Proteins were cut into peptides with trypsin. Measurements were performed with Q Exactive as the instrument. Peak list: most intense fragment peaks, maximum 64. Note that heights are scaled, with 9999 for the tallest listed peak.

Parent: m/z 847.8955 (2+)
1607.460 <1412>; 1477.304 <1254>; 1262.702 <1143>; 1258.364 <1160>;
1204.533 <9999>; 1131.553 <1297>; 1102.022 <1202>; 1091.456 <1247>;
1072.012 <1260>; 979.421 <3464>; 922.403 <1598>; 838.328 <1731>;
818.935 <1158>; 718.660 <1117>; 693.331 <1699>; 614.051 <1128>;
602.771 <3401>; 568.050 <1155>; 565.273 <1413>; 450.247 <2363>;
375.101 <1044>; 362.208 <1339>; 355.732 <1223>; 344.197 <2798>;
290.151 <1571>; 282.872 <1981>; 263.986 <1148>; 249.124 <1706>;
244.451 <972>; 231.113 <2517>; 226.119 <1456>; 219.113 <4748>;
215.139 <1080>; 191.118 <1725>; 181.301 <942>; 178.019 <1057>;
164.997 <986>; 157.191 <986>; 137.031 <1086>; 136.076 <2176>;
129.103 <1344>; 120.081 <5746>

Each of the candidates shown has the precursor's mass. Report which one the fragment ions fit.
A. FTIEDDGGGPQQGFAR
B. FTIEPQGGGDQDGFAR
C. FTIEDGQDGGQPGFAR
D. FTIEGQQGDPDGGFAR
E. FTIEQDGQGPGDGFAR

Pick B, FTIEPQGGGDQDGFAR. b and y ions matched in the spectrum: 5 for A, 9 for B, 5 for C, 5 for D and 6 for E.

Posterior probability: 99%
Explained peaks:
ion	m/z
F immonium	120.081
internal-FA-CO	191.118
internal-TI	215.139
internal-FA	219.113
internal-PQ	226.119
b2-H2O+	231.113
b2+	249.124
b3-H2O+	344.197
b3+	362.208
y4+	450.247
y5+	565.273
y12++	602.771
y6+	693.331
y9+	922.403
y10+	979.421
y12+	1204.533